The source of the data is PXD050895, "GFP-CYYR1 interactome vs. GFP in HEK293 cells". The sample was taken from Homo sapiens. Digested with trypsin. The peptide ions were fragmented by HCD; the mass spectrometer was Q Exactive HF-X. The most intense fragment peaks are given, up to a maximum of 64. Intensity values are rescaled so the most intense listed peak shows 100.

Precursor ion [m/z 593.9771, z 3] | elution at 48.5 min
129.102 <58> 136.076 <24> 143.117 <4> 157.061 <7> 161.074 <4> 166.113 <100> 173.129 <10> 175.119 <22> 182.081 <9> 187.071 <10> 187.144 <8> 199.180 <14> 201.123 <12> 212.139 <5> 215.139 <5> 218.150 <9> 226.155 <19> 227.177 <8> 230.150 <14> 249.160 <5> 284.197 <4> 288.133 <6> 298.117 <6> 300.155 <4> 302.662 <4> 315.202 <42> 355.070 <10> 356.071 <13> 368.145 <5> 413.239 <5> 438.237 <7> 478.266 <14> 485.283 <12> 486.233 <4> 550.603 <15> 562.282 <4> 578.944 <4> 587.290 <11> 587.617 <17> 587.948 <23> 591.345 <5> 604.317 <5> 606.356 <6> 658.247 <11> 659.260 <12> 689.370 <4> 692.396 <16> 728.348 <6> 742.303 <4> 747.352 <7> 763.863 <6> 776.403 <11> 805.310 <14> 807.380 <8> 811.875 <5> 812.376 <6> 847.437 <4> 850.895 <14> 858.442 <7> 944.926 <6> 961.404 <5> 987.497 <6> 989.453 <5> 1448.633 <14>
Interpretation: TKPPEGYDTVTLYPKA
Confidence in the match: 90%
Other candidates: none
Modified residues: none
Formula: C82H126N18O26
Monoisotopic mass: 1778.9091 Da
Bond coverage: 7 of 15
Protein: PDZ and LIM domain protein 3 (PDLIM3, Q53GG5)
Observed mass: 1778.909 Da
Order taken from the database: T1-K2, P3-T9, K15-A16
Peak assignments:
y2	218.150
y3	315.202
y4	478.266
y5	591.345
y6	692.396
b2	230.150
b9	989.453
y2-NH3	201.123
b2-H2O	212.139
immonium Y	136.076